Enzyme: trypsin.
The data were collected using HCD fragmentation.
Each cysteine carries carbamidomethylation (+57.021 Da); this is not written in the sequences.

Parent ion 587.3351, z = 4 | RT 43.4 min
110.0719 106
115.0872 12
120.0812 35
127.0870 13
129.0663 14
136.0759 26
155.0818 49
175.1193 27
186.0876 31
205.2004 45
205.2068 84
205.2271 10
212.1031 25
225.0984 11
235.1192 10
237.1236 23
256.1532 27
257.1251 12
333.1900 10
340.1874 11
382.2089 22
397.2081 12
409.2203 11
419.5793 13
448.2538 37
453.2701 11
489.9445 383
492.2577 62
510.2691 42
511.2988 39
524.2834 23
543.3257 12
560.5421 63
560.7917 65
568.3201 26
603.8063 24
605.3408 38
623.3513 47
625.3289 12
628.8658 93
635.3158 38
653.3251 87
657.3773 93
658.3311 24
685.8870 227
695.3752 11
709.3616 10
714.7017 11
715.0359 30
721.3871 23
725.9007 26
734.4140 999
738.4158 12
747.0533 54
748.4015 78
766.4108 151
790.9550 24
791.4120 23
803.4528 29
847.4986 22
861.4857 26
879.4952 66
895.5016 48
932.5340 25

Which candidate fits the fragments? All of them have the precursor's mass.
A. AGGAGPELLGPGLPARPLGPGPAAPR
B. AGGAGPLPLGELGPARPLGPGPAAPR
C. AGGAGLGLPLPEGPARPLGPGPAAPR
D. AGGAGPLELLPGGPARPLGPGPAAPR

Answer: D
Matched b and y ions stand at 15 for A, 14 for B, 12 for C and 21 for D.

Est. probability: 0.99
Fragment annotation: GP-CO internal at 127.0870, b_2 at 129.0663, GP internal at 155.0818, y_1 at 175.1193, b_3 at 186.0876, PGG internal at 212.1031, y_5²⁺ at 256.1532, b_4 at 257.1251, y_7²⁺ at 333.1900, PLE internal at 340.1874, GPLE internal at 397.2081, y_13³⁺ at 419.5793, PLEL internal at 453.2701, y_16³⁺ at 489.9445, y_5 at 511.2988, b_7 at 524.2834, y_6 at 568.3201, a_8 at 625.3289, y_13²⁺ at 628.8658, b_8-H2O at 635.3158, b_8 at 653.3251, y_14²⁺ at 657.3773, y_15²⁺ at 685.8870, y_16-NH3²⁺ at 725.9007, y_16²⁺ at 734.4140, a_9 at 738.4158, b_9-H2O at 748.4015, b_9 at 766.4108, y_17²⁺ at 790.9550, y_18²⁺ at 847.4986, b_10-H2O at 861.4857, b_10 at 879.4952, y_10 at 932.5340